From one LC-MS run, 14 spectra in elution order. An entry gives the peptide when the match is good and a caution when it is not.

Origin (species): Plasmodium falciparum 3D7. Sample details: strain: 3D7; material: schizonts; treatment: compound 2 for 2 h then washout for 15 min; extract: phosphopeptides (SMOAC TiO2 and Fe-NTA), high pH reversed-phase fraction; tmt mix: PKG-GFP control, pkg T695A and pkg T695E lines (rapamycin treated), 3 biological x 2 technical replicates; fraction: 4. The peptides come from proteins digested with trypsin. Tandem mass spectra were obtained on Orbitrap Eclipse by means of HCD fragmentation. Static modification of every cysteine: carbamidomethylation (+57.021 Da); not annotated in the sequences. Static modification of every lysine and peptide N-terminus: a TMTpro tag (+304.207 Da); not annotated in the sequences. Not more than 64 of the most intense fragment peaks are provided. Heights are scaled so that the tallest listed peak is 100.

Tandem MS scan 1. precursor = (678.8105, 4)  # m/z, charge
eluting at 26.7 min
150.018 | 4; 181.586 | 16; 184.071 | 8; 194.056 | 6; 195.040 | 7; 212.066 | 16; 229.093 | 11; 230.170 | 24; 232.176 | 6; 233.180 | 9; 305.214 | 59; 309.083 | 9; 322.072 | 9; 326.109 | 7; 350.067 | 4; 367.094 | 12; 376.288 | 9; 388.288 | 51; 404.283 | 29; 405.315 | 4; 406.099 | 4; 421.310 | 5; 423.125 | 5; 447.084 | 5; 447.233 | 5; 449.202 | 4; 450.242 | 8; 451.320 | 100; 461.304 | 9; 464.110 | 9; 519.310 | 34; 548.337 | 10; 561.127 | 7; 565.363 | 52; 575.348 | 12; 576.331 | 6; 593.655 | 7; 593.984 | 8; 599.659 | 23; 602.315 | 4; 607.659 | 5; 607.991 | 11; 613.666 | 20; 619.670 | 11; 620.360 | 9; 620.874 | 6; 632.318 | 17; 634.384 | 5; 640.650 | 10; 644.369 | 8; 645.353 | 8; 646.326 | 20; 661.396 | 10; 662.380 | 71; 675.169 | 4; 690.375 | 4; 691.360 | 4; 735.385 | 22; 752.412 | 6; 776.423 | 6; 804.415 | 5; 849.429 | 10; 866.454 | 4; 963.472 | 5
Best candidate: unknown

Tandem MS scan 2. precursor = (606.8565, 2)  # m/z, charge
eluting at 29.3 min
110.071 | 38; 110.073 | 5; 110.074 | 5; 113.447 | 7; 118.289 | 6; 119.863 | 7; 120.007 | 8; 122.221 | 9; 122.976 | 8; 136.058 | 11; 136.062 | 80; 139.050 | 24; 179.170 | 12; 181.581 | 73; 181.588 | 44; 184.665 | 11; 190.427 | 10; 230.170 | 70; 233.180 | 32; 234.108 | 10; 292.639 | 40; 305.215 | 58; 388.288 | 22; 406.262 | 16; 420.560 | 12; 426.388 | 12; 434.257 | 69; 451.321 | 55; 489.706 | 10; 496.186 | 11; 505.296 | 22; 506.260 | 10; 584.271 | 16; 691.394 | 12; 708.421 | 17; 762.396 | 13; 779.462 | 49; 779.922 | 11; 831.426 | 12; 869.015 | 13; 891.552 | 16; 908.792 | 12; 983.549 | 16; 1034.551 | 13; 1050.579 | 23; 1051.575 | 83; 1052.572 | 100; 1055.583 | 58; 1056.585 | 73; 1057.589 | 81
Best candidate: no confident match

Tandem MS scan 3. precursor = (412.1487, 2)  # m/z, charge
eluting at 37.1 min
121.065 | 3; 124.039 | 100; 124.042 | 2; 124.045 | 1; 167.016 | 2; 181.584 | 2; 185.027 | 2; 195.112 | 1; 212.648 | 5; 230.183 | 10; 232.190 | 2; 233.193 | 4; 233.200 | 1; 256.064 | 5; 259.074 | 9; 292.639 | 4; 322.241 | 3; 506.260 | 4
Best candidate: unassigned

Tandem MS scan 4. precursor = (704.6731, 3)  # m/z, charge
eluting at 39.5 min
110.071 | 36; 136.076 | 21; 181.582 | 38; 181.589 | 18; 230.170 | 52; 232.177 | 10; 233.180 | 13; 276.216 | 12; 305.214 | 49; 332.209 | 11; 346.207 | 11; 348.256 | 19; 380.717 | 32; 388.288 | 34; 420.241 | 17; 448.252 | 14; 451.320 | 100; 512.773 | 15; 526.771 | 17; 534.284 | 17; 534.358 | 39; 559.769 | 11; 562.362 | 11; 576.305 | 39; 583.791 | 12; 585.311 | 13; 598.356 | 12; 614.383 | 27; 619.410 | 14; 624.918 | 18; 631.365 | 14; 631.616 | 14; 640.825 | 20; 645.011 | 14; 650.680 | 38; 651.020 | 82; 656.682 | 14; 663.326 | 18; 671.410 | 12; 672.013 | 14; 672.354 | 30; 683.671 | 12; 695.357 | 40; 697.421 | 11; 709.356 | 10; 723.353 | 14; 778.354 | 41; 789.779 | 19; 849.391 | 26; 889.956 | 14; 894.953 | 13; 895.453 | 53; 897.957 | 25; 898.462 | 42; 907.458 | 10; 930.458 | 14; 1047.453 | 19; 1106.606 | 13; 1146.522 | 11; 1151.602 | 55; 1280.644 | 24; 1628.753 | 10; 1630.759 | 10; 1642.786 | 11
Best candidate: unidentified

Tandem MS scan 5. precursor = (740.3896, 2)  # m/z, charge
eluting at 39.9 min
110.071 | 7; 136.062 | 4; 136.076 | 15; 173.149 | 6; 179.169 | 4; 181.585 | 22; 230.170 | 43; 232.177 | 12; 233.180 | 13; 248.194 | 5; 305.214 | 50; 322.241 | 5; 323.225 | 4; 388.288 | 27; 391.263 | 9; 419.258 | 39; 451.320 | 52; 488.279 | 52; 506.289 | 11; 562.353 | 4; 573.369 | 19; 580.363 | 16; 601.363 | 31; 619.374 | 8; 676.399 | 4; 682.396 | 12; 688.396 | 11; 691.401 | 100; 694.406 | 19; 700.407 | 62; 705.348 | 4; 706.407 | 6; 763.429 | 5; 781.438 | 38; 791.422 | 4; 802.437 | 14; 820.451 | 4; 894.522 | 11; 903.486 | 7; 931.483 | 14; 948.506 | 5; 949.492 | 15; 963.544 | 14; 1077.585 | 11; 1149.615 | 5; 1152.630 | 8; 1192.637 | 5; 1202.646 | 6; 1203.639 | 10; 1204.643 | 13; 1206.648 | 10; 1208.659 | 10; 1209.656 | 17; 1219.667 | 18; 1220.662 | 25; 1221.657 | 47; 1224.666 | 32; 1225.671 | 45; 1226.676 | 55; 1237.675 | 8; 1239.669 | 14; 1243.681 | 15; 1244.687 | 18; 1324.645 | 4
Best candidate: NS(+79.97)ISNEK
Posterior probability: 60%
Also possible: NSIS(+79.97)NEK (prob. 35%)
The fragments leave the site open.
Source protein: Nascent polypeptide-associated complex subunit beta (PF3D7_1426100, Q8ILK2)
Fragment annotation, taking the likeliest candidate:
110.071 | 7 = unassigned; 136.062 | 4 = unassigned; 136.076 | 15 = unassigned; 173.149 | 6 = unassigned; 179.169 | 4 = unassigned; 181.585 | 22 = unassigned; 230.170 | 43 = unassigned; 232.177 | 12 = unassigned; 233.180 | 13 = unassigned; 248.194 | 5 = unassigned; 305.214 | 50 = tag ion; 322.241 | 5 = unassigned; 323.225 | 4 = unassigned; 388.288 | 27 = unassigned; 391.263 | 9 = a1; 419.258 | 39 = b1; 451.320 | 52 = y1; 488.279 | 52 = b2-H3PO4; 506.289 | 11 = unassigned; 562.353 | 4 = y2-H2O; 573.369 | 19 = unassigned; 580.363 | 16 = y2; 601.363 | 31 = b3-H3PO4; 619.374 | 8 = unassigned; 676.399 | 4 = y3-H2O; 682.396 | 12 = unassigned; 688.396 | 11 = b4-H3PO4; 691.401 | 100 = precursor-H3PO4++; 694.406 | 19 = y3; 700.407 | 62 = unassigned; 705.348 | 4 = unassigned; 706.407 | 6 = unassigned; 763.429 | 5 = y4-H2O; 781.438 | 38 = y4; 791.422 | 4 = unassigned; 802.437 | 14 = b5-H3PO4; 820.451 | 4 = unassigned; 894.522 | 11 = y5; 903.486 | 7 = unassigned; 931.483 | 14 = b6-H3PO4; 948.506 | 5 = unassigned; 949.492 | 15 = unassigned; 963.544 | 14 = y6-H3PO4; 1077.585 | 11 = unassigned; 1149.615 | 5 = unassigned; 1152.630 | 8 = unassigned; 1192.637 | 5 = unassigned; 1202.646 | 6 = unassigned; 1203.639 | 10 = unassigned; 1204.643 | 13 = unassigned; 1206.648 | 10 = unassigned; 1208.659 | 10 = unassigned; 1209.656 | 17 = unassigned; 1219.667 | 18 = unassigned; 1220.662 | 25 = unassigned; 1221.657 | 47 = unassigned; 1224.666 | 32 = unassigned; 1225.671 | 45 = unassigned; 1226.676 | 55 = unassigned; 1237.675 | 8 = unassigned; 1239.669 | 14 = unassigned; 1243.681 | 15 = unassigned; 1244.687 | 18 = unassigned; 1324.645 | 4 = unassigned

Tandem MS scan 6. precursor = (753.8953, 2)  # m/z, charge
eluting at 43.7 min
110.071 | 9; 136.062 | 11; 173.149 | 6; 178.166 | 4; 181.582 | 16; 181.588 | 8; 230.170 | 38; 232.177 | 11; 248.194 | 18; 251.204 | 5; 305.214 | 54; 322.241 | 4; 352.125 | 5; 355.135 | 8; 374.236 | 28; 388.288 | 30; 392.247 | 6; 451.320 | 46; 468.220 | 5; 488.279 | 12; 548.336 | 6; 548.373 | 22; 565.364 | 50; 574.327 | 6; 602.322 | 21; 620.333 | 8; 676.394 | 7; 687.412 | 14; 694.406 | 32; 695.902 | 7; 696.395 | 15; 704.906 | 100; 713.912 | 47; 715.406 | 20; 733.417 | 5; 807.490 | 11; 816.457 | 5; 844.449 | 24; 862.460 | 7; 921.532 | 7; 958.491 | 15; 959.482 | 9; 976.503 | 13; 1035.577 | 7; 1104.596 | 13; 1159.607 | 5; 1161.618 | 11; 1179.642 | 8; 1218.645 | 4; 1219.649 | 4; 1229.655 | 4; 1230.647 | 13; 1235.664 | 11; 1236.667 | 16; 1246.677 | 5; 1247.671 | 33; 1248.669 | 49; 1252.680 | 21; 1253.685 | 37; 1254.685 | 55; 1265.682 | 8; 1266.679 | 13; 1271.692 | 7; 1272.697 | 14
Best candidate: S(+79.97)NNLENK
Posterior probability: 99%
Modified residues: phosphorylation on S1; Source protein: Metacaspase-2 (MCA2, Q8IL84); Order not fixed by the main ion series: none
Fragment annotation:
110.071 | 9 = unassigned; 136.062 | 11 = unassigned; 173.149 | 6 = unassigned; 178.166 | 4 = unassigned; 181.582 | 16 = unassigned; 181.588 | 8 = unassigned; 230.170 | 38 = unassigned; 232.177 | 11 = unassigned; 248.194 | 18 = unassigned; 251.204 | 5 = unassigned; 305.214 | 54 = tag ion; 322.241 | 4 = unassigned; 352.125 | 5 = unassigned; 355.135 | 8 = unassigned; 374.236 | 28 = unassigned; 388.288 | 30 = unassigned; 392.247 | 6 = unassigned; 451.320 | 46 = y1; 468.220 | 5 = unassigned; 488.279 | 12 = b2-H3PO4; 548.336 | 6 = y2-NH3; 548.373 | 22 = unassigned; 565.364 | 50 = y2; 574.327 | 6 = unassigned; 602.322 | 21 = b3-H3PO4; 620.333 | 8 = unassigned; 676.394 | 7 = y3-H2O; 687.412 | 14 = unassigned; 694.406 | 32 = y3; 695.902 | 7 = unassigned; 696.395 | 15 = unassigned; 704.906 | 100 = precursor-H3PO4++; 713.912 | 47 = unassigned; 715.406 | 20 = b4-H3PO4; 733.417 | 5 = unassigned; 807.490 | 11 = y4; 816.457 | 5 = unassigned; 844.449 | 24 = b5-H3PO4; 862.460 | 7 = unassigned; 921.532 | 7 = y5; 958.491 | 15 = b6-H3PO4; 959.482 | 9 = unassigned; 976.503 | 13 = unassigned; 1035.577 | 7 = y6; 1104.596 | 13 = unassigned; 1159.607 | 5 = unassigned; 1161.618 | 11 = unassigned; 1179.642 | 8 = unassigned; 1218.645 | 4 = unassigned; 1219.649 | 4 = unassigned; 1229.655 | 4 = unassigned; 1230.647 | 13 = unassigned; 1235.664 | 11 = unassigned; 1236.667 | 16 = unassigned; 1246.677 | 5 = unassigned; 1247.671 | 33 = unassigned; 1248.669 | 49 = unassigned; 1252.680 | 21 = unassigned; 1253.685 | 37 = unassigned; 1254.685 | 55 = unassigned; 1265.682 | 8 = unassigned; 1266.679 | 13 = unassigned; 1271.692 | 7 = unassigned; 1272.697 | 14 = unassigned

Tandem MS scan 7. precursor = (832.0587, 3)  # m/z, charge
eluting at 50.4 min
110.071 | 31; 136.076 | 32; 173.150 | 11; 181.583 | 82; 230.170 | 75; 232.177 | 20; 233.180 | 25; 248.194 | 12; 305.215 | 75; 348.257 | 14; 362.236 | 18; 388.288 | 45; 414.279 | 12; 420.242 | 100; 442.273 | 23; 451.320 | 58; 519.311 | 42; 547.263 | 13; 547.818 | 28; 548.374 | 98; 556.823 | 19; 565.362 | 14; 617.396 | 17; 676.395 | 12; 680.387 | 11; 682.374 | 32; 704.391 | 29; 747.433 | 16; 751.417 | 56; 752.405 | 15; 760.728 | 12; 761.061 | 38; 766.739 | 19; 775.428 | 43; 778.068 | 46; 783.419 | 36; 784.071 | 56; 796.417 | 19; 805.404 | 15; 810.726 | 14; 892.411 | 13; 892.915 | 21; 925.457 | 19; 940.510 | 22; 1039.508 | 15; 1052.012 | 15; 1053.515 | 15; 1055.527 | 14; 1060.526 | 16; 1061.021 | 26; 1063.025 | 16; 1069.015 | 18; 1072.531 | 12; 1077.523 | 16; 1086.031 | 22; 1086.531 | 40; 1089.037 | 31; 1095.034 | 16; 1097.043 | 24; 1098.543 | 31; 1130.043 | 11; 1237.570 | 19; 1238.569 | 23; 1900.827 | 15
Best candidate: not identified

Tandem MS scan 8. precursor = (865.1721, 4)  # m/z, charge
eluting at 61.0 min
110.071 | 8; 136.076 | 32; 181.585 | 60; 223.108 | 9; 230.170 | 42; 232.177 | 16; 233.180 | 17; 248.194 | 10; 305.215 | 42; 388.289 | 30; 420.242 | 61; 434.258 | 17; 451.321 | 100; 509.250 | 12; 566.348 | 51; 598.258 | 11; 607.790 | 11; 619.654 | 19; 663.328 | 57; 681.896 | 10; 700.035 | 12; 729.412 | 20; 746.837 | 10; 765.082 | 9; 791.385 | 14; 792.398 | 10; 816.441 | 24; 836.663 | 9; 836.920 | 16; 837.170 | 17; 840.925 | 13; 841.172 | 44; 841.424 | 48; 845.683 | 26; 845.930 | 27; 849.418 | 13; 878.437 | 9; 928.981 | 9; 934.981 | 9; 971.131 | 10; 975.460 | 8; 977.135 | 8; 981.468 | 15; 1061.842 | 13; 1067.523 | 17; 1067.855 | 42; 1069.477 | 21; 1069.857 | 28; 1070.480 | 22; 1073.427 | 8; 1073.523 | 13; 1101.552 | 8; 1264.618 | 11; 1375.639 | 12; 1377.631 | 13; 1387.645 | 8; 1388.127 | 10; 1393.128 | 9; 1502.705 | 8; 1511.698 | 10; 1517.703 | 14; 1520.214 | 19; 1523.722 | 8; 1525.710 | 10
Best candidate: unidentified

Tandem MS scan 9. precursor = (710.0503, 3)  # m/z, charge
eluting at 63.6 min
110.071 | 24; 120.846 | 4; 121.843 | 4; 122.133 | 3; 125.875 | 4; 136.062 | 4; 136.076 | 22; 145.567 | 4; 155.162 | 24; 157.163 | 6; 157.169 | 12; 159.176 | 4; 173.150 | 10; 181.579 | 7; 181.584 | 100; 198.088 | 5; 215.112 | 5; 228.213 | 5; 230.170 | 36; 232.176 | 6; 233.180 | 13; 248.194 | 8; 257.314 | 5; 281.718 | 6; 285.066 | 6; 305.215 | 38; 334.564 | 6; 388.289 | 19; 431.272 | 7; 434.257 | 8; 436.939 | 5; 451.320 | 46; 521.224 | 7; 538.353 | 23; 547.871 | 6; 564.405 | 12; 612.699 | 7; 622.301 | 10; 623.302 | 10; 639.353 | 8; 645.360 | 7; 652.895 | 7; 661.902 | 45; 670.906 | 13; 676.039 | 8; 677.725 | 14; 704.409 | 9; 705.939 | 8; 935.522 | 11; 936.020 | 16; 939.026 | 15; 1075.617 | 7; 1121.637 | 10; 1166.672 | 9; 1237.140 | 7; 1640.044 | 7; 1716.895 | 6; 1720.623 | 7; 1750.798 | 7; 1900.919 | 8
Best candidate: unidentified

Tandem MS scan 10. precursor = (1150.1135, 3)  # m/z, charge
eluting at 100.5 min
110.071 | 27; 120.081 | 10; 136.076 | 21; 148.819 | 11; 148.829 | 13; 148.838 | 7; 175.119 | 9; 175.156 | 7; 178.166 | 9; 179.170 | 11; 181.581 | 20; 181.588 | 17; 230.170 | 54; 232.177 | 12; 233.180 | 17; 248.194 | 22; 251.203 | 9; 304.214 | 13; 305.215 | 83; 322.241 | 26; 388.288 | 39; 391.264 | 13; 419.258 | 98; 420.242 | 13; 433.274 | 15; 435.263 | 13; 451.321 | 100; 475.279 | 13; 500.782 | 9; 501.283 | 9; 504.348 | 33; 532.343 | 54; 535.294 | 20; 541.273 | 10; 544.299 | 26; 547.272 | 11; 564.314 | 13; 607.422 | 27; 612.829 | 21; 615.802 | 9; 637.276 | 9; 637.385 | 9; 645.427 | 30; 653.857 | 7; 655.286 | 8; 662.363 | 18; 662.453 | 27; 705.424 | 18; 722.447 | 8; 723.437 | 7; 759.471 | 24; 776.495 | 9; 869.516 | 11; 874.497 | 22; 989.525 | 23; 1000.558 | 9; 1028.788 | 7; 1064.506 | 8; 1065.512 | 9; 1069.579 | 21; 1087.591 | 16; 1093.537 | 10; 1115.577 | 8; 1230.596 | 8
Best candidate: unidentified

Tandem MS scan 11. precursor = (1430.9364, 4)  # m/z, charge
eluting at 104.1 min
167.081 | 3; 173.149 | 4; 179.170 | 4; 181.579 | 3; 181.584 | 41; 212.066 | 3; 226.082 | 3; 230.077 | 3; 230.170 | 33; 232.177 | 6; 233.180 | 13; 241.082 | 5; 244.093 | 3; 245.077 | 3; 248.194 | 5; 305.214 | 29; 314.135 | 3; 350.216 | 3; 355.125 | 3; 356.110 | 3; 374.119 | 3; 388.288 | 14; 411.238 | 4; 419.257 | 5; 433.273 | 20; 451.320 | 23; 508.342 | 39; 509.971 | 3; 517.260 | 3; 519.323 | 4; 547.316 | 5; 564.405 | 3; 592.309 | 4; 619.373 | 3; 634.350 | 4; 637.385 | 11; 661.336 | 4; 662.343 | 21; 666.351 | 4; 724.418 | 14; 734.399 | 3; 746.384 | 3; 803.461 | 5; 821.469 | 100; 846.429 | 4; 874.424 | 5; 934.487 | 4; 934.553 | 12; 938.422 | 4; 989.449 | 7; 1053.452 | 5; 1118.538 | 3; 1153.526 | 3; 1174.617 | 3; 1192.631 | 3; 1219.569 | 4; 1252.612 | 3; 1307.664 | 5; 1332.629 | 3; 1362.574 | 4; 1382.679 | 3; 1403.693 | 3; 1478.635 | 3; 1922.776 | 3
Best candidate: QNDM(+15.99)EDQEDNEEYKFEEENKEDLLDVQQDEELPSEGK
Posterior probability: 90%
Modified residues: oxidation on M4; Source protein: Rhoptry-associated membrane antigen (PF3D7_0707300, C0H4M0); Order not fixed by the main ion series: M4-E5, Q7-Q28
Fragment annotation:
167.081 | 3 = unassigned; 173.149 | 4 = unassigned; 179.170 | 4 = unassigned; 181.579 | 3 = unassigned; 181.584 | 41 = unassigned; 212.066 | 3 = unassigned; 226.082 | 3 = unassigned; 230.077 | 3 = int(ND); 230.170 | 33 = unassigned; 232.177 | 6 = unassigned; 233.180 | 13 = unassigned; 241.082 | 5 = unassigned; 244.093 | 3 = int(DQ); 245.077 | 3 = int(ED); 248.194 | 5 = unassigned; 305.214 | 29 = tag ion; 314.135 | 3 = int(PSE); 350.216 | 3 = unassigned; 355.125 | 3 = unassigned; 356.110 | 3 = int(DEE-H2O); 374.119 | 3 = int(DEE); 388.288 | 14 = unassigned; 411.238 | 4 = y5++; 419.257 | 5 = unassigned; 433.273 | 20 = b1; 451.320 | 23 = y1; 508.342 | 39 = y2; 509.971 | 3 = unassigned; 517.260 | 3 = unassigned; 519.323 | 4 = a2; 547.316 | 5 = b2; 564.405 | 3 = unassigned; 592.309 | 4 = unassigned; 619.373 | 3 = y3-H2O; 634.350 | 4 = a3; 637.385 | 11 = y3; 661.336 | 4 = unassigned; 662.343 | 21 = b3; 666.351 | 4 = unassigned; 724.418 | 14 = y4; 734.399 | 3 = unassigned; 746.384 | 3 = unassigned; 803.461 | 5 = y5-H2O; 821.469 | 100 = y5; 846.429 | 4 = unassigned; 874.424 | 5 = b5-CH4SO; 934.487 | 4 = unassigned; 934.553 | 12 = y6; 938.422 | 4 = b5; 989.449 | 7 = b6-CH4SO; 1053.452 | 5 = b6; 1118.538 | 3 = unassigned; 1153.526 | 3 = unassigned; 1174.617 | 3 = unassigned; 1192.631 | 3 = y8; 1219.569 | 4 = unassigned; 1252.612 | 3 = unassigned; 1307.664 | 5 = y9; 1332.629 | 3 = unassigned; 1362.574 | 4 = unassigned; 1382.679 | 3 = unassigned; 1403.693 | 3 = unassigned; 1478.635 | 3 = unassigned; 1922.776 | 3 = unassigned

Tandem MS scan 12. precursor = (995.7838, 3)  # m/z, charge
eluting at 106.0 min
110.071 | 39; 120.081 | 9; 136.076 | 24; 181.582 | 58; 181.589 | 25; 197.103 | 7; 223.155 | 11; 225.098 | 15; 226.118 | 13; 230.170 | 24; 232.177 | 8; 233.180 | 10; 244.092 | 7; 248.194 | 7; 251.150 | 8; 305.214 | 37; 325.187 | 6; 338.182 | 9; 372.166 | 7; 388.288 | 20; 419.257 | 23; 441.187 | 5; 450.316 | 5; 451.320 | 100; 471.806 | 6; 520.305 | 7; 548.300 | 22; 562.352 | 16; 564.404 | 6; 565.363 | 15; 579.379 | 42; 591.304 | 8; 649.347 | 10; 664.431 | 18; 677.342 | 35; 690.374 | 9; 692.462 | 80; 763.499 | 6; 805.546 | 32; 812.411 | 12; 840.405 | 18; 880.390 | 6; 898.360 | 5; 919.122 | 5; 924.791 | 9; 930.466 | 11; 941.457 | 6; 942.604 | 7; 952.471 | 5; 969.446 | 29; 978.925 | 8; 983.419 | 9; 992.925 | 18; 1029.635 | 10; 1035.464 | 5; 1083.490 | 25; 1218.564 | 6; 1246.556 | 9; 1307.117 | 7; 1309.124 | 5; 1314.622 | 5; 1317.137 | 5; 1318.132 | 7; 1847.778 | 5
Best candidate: no peptide assigned

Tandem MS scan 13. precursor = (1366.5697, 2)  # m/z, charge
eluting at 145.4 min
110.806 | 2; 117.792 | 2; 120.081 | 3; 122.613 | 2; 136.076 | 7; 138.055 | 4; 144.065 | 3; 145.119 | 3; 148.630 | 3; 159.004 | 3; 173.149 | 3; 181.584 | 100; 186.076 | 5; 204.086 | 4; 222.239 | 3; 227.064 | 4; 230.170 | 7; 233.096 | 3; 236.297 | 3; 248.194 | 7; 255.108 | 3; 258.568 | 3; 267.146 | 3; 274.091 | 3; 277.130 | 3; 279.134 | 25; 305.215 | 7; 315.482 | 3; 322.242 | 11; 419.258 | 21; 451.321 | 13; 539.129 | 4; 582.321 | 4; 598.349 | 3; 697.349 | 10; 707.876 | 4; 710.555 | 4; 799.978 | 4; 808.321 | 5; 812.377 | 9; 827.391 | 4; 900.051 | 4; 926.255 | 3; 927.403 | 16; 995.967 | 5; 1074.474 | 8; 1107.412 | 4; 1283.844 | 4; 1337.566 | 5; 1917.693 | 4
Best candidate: unknown

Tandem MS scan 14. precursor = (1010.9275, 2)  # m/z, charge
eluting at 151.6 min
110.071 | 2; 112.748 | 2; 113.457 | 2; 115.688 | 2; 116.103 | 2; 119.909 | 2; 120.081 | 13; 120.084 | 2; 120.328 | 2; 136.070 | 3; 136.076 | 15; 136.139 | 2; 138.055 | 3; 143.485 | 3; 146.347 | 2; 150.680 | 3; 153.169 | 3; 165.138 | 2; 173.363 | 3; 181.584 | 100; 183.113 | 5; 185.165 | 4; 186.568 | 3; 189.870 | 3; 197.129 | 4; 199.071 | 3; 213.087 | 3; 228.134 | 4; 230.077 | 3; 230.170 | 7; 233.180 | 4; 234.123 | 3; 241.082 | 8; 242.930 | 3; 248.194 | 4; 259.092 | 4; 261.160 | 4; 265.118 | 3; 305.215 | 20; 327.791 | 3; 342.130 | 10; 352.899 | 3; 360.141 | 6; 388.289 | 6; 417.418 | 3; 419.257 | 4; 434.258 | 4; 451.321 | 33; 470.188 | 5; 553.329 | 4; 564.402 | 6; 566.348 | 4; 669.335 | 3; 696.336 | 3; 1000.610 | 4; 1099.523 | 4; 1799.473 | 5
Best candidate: unassigned